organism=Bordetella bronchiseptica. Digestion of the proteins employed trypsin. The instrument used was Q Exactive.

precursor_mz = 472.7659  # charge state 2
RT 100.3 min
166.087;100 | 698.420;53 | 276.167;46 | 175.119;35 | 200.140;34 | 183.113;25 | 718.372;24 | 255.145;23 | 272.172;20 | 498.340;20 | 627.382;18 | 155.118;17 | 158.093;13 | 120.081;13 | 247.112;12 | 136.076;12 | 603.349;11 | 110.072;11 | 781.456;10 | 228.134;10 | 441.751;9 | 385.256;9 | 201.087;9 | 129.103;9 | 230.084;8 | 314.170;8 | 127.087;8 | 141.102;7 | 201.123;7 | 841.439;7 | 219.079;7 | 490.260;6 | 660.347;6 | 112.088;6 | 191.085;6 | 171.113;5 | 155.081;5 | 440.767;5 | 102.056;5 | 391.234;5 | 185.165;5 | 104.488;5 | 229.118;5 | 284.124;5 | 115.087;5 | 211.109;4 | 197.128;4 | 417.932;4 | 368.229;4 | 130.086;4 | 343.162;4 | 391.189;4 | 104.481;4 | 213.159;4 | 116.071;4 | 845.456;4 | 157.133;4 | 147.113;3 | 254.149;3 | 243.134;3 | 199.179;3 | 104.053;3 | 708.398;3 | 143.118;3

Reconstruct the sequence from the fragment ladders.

For the precursor at m/z 472.7659 in charge state 2+, the neutral mass is 943.517 Da.

y series from the C-terminal end, starting value H2O + H+ (19.018):
y1 175.119: +156.101 = R
y2 272.172: +97.053 = P
y3 385.256: +113.084 = L/I
y4 498.340: +113.084 = L/I
y5 627.382: +129.042 = E
y6 698.420: +71.038 = A
y7 845.456: +147.036 = M(+15.99)
Remainder from the last y ion to MH+: 99.07 = V

VM[Oxidation]AELLPR matches; calculated mass 943.516 Da. The ladders do not distinguish L from I.

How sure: confident, 99%
Annotation:
  175.119 y1
  272.172 y2
  385.256 y3
  498.340 y4
  627.382 y5
  698.420 y6
  845.456 y7
  247.112 b2
  158.093 y1-NH3
  255.145 y2-NH3
  368.229 y3-NH3
  781.456 y7-CH4SO
  183.113 b2-CH4SO
  254.149 b3-CH4SO
  440.767 p-CH4SO²⁺
  314.170 internal AEL
  102.056 imm(E)
  104.053 imm(M)
  112.088 imm(R-NH3)
Likely co-fragmented peptide: NLDIVDTR, charge 2, m/z 473.25; its peaks: b2 228.134, y2 276.167, b3 343.162, y4 490.260, y5 603.349, y6 718.372